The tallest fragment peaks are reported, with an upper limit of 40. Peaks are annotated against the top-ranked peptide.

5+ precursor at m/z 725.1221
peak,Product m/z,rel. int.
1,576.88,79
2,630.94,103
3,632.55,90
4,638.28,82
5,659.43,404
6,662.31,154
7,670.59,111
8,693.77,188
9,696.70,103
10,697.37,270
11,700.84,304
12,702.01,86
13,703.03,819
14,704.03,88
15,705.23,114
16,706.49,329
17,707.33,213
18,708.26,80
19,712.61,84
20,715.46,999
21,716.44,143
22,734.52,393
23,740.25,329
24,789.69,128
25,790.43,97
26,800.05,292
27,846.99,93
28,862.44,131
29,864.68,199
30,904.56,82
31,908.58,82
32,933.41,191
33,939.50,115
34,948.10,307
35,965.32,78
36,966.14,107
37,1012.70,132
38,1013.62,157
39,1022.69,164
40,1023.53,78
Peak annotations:
630.94,y11++
659.43,y12++
670.59,b12++
703.03,y13++
734.52,b13++
740.25,b19+++
800.05,b14++
864.68,b15++
904.56,y16++
948.10,y17++
965.32,b17++
1012.70,y18++
1013.62,b18-H2O++
1022.69,b18++
Hits:
  KIALESEGRPEEQMESDNC(pam)SGGDDDWTHLSSK, very weak, 35%
  something unlisted, moderate, 65%
Precursor neutral mass: 3620.574 Da

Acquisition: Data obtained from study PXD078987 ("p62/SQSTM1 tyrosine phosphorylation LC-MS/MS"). This one is from Homo sapiens. Sample conditions: strain: HEK293T; material: cells; genotype: Flag-p62 with wild-type Lck overexpression; treatment: pervanadate; time: 24 h transfection, 20 min pervanadate; extract: anti-Flag immunoprecipitate, in-gel tryptic digest. The peptides come from proteins digested with trypsin. Tandem mass spectra were obtained on LTQ Orbitrap Elite by means of CID fragmentation. Expect fragment mass errors of up to 0.5 m/z.